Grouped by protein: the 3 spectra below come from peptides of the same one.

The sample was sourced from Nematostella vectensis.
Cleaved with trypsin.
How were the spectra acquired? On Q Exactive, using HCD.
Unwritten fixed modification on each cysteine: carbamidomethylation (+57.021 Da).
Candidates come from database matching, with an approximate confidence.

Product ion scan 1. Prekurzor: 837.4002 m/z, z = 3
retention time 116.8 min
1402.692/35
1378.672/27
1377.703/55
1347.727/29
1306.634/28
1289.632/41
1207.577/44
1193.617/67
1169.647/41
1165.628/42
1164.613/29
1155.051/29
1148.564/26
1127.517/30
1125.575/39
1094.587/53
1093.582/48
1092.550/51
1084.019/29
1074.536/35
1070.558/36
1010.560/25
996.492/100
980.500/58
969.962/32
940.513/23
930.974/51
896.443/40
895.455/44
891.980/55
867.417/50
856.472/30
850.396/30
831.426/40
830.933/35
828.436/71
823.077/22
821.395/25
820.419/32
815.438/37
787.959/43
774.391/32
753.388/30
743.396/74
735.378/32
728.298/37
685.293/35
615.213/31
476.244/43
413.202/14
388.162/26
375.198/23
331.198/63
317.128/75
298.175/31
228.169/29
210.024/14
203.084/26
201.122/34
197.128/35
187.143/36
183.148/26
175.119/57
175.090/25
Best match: AMCGVMAELGIAVDGGKDSLSMAAR (99%)
Fragment annotation: 175.090 a(2), 175.119 y(1), 203.084 b(2), 317.128 int CGV, 735.378 y(7), 774.391 y(16)^2, 830.933 y(17)^2, 850.396 y(8), 895.455 y(18)^2, 930.974 y(19)^2, 996.492 y(20)^2, 1074.536 y(22)^2, 1092.550 y(11), 1207.577 y(12), 1306.634 y(13)

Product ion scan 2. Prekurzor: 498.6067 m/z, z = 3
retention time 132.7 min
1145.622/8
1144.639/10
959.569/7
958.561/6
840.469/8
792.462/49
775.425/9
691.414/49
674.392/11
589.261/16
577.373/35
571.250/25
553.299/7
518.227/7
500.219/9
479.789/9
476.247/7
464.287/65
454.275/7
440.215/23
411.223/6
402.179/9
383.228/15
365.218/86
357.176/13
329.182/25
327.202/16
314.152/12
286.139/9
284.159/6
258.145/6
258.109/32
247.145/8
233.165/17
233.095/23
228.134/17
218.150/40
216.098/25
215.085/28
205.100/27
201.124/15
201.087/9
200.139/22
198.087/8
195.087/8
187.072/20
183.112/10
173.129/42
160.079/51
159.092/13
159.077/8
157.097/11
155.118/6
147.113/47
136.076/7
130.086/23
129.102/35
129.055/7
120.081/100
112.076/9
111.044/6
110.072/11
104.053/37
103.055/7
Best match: MTVGEALTNLVFAK (99%)
Fragment annotation: 104.053 immonium M, 120.081 immonium F, 129.102 y(1)-H2O, 130.086 y(1)-NH3, 147.113 y(1), 157.097 int VG, 159.077 int GE-CO, 183.112 y(3)^2, 187.072 int GE, 198.087 int TN-H2O, 200.139 y(2)-H2O, 201.087 int EA, 201.124 y(2)-NH3, 205.100 a(2), 215.085 b(2)-H2O, 216.098 int TN, 218.150 y(2), 228.134 int NL, 233.095 b(2), 247.145 int VF, 258.109 int GEA, 258.145 int TVG, 286.139 int VGE, 314.152 b(3)-H2O, 327.202 int NLV, 329.182 int LTN, 357.176 int VGEA, 365.218 y(3), 464.287 y(4), 479.789 y(9)-H2O^2, 500.219 b(5)-H2O, 518.227 b(5), 571.250 b(6)-H2O, 577.373 y(5), 589.261 b(6), 674.392 y(6)-NH3, 691.414 y(6), 792.462 y(7), 1144.639 y(11)-H2O, 1145.622 y(11)-NH3

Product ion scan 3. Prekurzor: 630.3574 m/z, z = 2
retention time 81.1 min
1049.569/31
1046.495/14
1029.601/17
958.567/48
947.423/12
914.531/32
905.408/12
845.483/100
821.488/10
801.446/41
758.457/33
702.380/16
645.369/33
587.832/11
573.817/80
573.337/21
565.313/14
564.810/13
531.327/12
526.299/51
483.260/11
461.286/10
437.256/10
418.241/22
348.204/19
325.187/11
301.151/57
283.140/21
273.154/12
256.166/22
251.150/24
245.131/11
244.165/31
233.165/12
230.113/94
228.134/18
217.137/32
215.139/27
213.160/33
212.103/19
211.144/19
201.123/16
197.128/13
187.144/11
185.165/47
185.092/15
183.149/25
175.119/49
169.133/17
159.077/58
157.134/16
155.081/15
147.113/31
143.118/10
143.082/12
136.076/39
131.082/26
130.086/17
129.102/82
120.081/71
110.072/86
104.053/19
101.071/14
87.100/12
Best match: LPGGNGTLLYVR (90%)
Fragment annotation: 136.076 immonium Y, 175.119 y(1), 183.149 a(2), 211.144 b(2), 325.187 b(4), 564.810 y(11)-H2O^2, 565.313 y(11)-H2O^2 isotope, 573.817 y(11)^2, 821.488 y(7), 1049.569 y(10)
Likely co-fragmented peptide: SAAALSLNITAAR, charge 2, m/z 629.86; its peaks: 159.077 b(2), 230.113 b(3), 301.151 b(4), 418.241 y(4), 531.327 y(5), 645.369 y(6), 758.457 y(7), 845.483 y(8), 958.567 y(9), 1029.601 y(10)

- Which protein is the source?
  Phosphoribosylformylglycinamidine synthase (NEMVEDRAFT_v1g79992, A7RFF5).

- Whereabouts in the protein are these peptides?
  MTVGEALTNLVFAK (762-775), AMCGVMAELGIAVDGGKDSLSMAAR (807-831), LPGGNGTLLYVR (864-875).

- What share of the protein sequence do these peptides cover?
  4% (51 of 1358 residues).